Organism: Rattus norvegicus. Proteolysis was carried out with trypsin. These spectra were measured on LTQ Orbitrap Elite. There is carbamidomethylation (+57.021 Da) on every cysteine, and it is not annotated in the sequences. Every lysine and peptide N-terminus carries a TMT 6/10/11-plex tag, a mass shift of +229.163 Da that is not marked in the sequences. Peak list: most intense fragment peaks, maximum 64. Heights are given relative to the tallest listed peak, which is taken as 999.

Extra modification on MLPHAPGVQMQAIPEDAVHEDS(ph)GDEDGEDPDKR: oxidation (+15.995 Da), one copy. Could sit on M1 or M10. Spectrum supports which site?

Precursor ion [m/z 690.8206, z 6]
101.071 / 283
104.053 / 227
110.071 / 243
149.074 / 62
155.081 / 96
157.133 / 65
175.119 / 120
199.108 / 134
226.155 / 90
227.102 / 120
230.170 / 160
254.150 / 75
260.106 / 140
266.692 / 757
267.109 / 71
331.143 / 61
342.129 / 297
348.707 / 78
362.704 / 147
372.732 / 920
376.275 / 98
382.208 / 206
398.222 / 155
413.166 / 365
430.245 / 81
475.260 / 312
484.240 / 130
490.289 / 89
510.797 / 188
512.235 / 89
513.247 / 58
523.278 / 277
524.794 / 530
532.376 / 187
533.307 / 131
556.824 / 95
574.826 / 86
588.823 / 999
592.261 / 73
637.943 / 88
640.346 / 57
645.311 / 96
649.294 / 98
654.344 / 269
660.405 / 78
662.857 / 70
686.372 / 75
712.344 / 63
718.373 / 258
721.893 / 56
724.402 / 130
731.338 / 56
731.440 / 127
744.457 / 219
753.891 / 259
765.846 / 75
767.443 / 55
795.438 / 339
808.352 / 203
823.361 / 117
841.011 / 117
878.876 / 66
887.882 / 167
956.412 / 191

On the basis of b8^2+ at 524.794, b9^2+ at 588.823 and b5 at 795.438, the site that fits is M1, not M10. The modification is on M1: M(ox)LPHAPGVQMQAIPEDAVHEDS(ph)GDEDGEDPDKR.

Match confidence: confident
Marked peaks:
- 101.071: imm. Q
- 104.053: imm. M
- 110.071: imm. H
- 155.081: internal PG
- 175.119: y1
- 199.108: internal PE-28
- 227.102: internal PE
- 230.170: whole tag
- 254.150: internal PGV
- 260.106: internal QM
- 266.692: y2^2+
- 267.109: internal HE
- 331.143: internal MQA
- 342.129: internal PED
- 362.704: b4^2+
- 372.732: y4^2+
- 382.208: internal PGVQ
- 398.222: b5^2+
- 413.166: internal PEDA
- 430.245: y5^2+
- 475.260: b7^2+
- 490.289: b2
- 512.235: internal PEDAV
- 513.247: internal PGVQM
- 523.278: y7^2+
- 524.794: b8^2+
- 532.376: y2
- 588.823: b9^2+
- 645.311: y9^2+
- 649.294: internal PEDAVH
- 654.344: b10^2+
- 660.405: b4-64
- 718.373: b11^2+
- 724.402: b4
- 731.338: y11^2+
- 731.440: b5-64
- 744.457: y4
- 753.891: b12^2+
- 765.846: y12-98^2+
- 767.443: a5
- 795.438: b5
- 823.361: y13-98^2+
- 841.011: y20^3+
- 887.882: y14-98^2+
- 956.412: y15-98^2+